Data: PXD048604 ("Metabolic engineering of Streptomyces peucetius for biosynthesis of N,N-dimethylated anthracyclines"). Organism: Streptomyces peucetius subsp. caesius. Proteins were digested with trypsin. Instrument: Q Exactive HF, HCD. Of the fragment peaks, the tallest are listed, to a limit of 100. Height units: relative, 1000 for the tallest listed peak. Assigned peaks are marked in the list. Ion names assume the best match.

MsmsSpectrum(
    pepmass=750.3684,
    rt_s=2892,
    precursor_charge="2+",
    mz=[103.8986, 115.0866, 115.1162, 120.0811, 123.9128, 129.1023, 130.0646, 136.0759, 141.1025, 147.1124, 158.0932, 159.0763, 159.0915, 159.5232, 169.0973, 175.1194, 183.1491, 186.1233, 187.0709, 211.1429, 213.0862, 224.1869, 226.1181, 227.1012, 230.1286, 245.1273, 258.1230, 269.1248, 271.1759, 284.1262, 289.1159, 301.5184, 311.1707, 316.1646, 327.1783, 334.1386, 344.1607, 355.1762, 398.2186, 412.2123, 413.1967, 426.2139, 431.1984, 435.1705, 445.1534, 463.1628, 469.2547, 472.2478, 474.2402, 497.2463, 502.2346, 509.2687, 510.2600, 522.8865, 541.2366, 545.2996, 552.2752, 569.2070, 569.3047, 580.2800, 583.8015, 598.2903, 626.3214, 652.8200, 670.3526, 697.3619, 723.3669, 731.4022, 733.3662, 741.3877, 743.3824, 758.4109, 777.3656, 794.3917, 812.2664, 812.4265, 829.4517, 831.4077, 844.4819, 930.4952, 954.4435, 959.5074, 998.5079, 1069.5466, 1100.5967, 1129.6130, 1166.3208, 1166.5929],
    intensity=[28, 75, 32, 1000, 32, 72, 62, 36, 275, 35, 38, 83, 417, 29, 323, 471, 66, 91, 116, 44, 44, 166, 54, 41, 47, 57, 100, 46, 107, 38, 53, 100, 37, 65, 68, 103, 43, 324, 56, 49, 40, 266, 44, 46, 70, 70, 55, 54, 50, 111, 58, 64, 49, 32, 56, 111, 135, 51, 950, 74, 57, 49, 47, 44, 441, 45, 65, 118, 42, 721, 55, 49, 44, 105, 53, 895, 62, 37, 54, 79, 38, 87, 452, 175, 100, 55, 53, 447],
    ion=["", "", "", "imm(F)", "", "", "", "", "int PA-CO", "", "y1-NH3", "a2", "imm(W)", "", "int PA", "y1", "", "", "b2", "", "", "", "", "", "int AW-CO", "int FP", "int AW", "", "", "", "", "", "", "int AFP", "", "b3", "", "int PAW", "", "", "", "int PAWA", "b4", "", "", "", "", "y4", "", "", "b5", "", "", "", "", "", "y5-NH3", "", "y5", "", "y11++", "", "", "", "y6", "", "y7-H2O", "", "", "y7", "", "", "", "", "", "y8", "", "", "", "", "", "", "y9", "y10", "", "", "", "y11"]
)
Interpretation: DAFPAWAATPPAER
Estimated confidence: firm
Chemical formula: C69H98N18O20
Calculated mass: 1498.7205 Da
Explained intensity: 69%
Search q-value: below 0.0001
Stretches of unproven order: D1-A2, P11-E13